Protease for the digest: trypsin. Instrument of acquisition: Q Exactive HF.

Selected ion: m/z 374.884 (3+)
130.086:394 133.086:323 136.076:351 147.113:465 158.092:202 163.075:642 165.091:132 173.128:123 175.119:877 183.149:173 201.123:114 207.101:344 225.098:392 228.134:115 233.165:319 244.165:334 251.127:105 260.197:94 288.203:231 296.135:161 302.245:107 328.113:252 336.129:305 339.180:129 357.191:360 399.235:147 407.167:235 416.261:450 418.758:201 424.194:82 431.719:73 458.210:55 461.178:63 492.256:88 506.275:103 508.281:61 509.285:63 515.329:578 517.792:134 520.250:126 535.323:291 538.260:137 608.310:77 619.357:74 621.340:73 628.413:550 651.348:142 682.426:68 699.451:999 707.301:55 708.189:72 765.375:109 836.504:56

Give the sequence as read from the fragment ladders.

At charge 3+, a precursor m/z of 374.884 gives a neutral mass of 1121.630 Da.

The y series is read from the C-terminus and starts from water plus a proton (19.018):
y1 175.119: +156.101 = R
y2 288.203: +113.084 = L/I
y3 416.261: +128.058 = Q
y4 515.329: +99.068 = V
y5 628.413: +113.084 = L/I
y6 699.451: +71.038 = A
y7 836.504: +137.053 = H
How far from the last y ion to MH+? 286.13 = an open gap

From the N-terminus, the b series, with one proton (1.007) as its origin:
b? 424.194: +423.187 = an open gap
b? 608.310: +184.116 = tentatively A + L/I, order unknown

From these steps alone: [286.13 Da]HALVQLR. L is written for L/I.

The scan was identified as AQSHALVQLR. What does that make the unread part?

AQS accounts for the 286.13 gap (calc. 286.128).
Its calculated mass is 1121.631 Da, and the precursor gives 1121.630.

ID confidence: 0.99
Labelled peaks: 175.12 is y1 | 288.20 is y2 | 416.26 is y3 | 515.33 is y4 | 628.41 is y5 | 699.45 is y6 | 836.50 is y7 | 418.76 is y7++ | 424.19 is b4 | 608.31 is b6 | 158.09 is y1-NH3 | 399.24 is y3-NH3 | 682.43 is y6-NH3 | 517.79 is y9-NH3++ | 407.17 is b4-NH3 | 225.10 is internal-SH | 228.13 is internal-VQ | 296.14 is internal-SHA